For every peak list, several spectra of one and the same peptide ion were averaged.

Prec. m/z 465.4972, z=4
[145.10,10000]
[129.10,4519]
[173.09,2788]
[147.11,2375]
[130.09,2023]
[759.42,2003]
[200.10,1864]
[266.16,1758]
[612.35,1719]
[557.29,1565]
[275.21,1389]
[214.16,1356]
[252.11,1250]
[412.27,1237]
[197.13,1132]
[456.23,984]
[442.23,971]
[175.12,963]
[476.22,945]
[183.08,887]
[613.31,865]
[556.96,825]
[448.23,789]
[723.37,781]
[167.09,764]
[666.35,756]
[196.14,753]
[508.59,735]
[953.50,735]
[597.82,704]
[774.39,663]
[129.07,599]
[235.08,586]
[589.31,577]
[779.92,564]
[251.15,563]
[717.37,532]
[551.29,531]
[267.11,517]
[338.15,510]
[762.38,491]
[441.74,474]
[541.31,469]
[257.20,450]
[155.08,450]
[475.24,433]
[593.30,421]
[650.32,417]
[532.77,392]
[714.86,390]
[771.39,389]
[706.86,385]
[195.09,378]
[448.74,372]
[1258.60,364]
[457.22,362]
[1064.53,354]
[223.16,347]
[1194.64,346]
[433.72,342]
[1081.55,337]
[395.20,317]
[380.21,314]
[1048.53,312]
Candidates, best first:
1. TAQINHLQGHFAEHKK [secure]
Calculated monoisotopic mass: 1857.9598 Da; Share of listed intensity explained: 69%; Species: Escherichia coli
Labelled peaks:
[145.10,10000] a2
[129.10,4519] y1-H2O
[173.09,2788] b2
[147.11,2375] y1
[130.09,2023] y1-NH3
[759.42,2003] y6
[200.10,1864] int. AQ
[266.16,1758] int. HK
[612.35,1719] y5
[557.29,1565] ?
[275.21,1389] y2
[214.16,1356] ?
[252.11,1250] int. NH
[412.27,1237] y3
[197.13,1132] ?
[456.23,984] ?
[442.23,971] ?
[175.12,963] ?
[476.22,945] ?
[183.08,887] ?
[613.31,865] ?
[556.96,825] ?
[448.23,789] ?
[723.37,781] y12^2+
[167.09,764] int. GH-CO
[666.35,756] y11^2+
[196.14,753] ?
[508.59,735] ?
[953.50,735] y8
[597.82,704] y10^2+
[774.39,663] ?
[129.07,599] ?
[235.08,586] ?
[589.31,577] y10-NH3^2+
[779.92,564] y13^2+
[251.15,563] int. HL
[717.37,532] ?
[551.29,531] ?
[267.11,517] int. EH
[338.15,510] int. AEH
[762.38,491] ?
[441.74,474] ?
[541.31,469] y4
[257.20,450] y2-H2O
[155.08,450] b2-H2O
[475.24,433] ?
[593.30,421] ?
[650.32,417] ?
[532.77,392] y9-NH3^2+
[714.86,390] y12-NH3^2+
[771.39,389] ?
[706.86,385] ?
[195.09,378] int. GH
[448.74,372] y7^2+
[1258.60,364] ?
[457.22,362] ?
[1064.53,354] y9-NH3
[223.16,347] int. HL-CO
[1194.64,346] y10
[433.72,342] ?
[1081.55,337] y9
[395.20,317] int. EHK
[380.21,314] y6^2+
[1048.53,312] ?

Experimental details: The material is from Escherichia coli. The experiment used HCD for fragmentation.